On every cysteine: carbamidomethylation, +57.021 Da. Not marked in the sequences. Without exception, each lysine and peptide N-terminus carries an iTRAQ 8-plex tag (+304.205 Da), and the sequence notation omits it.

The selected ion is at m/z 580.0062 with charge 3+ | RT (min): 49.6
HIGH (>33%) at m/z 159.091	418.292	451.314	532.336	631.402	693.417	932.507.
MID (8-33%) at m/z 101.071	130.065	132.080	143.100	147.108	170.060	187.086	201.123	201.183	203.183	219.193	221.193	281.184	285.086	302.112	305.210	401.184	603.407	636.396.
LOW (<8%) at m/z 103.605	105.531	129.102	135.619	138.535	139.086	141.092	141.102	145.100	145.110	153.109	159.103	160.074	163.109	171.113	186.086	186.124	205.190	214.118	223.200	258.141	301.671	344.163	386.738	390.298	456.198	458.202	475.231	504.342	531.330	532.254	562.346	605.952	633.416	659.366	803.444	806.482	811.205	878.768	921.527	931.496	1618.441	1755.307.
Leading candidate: LNVWDIGGQK (prob. 99%)
Elemental formula: C65[13C]14H128N20[15N]2O21
Explained intensity: 63%
Bonds covered: 8 of 9
Order not shown by the fragments: G8-Q9
Annotated peaks: {"y1": 451.314, "y3": 636.396, "y4": 693.417, "y6": 921.527, "b1": 418.292, "b2": 532.336, "b3": 631.402, "b5": 932.507, "y2-17": 562.346, "a1": 390.298, "a2": 504.342, "a3": 603.407, "internal-IG": 171.113, "internal-GQ": 186.086, "internal-NV-28": 186.124, "internal-NV": 214.118, "internal-WD": 302.112, "imm Q": 101.071, "imm W": 159.091, "intact tag": 305.210}

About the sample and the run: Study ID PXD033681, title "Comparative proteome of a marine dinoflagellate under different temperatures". The biological source of the sample is Prorocentrum donghaiense. The sample: material: cells; medium: K medium in filtered seawater (30 psu); itraq mix: 19, 22, 25 and 28 °C, two biological replicates each. Proteolytic enzyme: trypsin. The peptide ions were fragmented by HCD; the mass spectrometer was Q Exactive.